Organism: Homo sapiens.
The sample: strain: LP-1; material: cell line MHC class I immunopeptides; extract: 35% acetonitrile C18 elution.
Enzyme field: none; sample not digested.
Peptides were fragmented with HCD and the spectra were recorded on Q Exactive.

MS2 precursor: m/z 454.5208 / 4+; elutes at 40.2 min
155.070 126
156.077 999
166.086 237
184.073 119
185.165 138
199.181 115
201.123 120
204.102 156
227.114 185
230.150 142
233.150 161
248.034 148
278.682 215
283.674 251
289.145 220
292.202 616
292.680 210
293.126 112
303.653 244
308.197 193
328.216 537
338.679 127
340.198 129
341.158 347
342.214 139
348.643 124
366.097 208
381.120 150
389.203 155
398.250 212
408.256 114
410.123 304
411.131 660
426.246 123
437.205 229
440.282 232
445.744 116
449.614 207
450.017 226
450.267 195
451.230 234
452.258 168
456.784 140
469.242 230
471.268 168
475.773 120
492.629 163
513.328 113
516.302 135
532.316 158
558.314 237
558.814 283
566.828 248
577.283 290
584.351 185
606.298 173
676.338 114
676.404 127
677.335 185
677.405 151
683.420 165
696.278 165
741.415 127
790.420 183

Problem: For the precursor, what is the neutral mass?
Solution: Result 1814.054 Da; calc: (m/z − 1.00728) × 4.

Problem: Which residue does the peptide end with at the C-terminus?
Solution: Histidine (H)

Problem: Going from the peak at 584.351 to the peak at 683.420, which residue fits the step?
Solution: It works out to 99.069, which fits valine (V) (residue mass 99.068).

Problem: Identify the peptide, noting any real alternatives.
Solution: ADRKLVTKIIAHELAH (0.99)

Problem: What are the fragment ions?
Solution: {"156.08": "y1", "201.12": "int VT", "227.11": "y2", "230.15": "int TK", "283.67": "b5-H2O²⁺", "292.68": "b5²⁺", "303.65": "y5²⁺", "340.20": "y3", "342.21": "b6²⁺", "449.61": "b12³⁺", "450.02": "p-H2O⁴⁺", "450.27": "p-NH3⁴⁺", "451.23": "y4-H2O", "452.26": "y8²⁺", "456.78": "b8²⁺", "469.24": "y4", "471.27": "b4", "492.63": "b13³⁺", "513.33": "b9²⁺", "516.30": "y9²⁺", "558.31": "y10-NH3²⁺", "558.81": "y10-NH3²⁺+i", "566.83": "y10²⁺", "584.35": "b5", "606.30": "y5", "677.34": "y6", "683.42": "b6", "790.42": "y7"}

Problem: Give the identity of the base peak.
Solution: m/z: 156.077 | Ion: y1 | Description: the last residue (H), charge 1+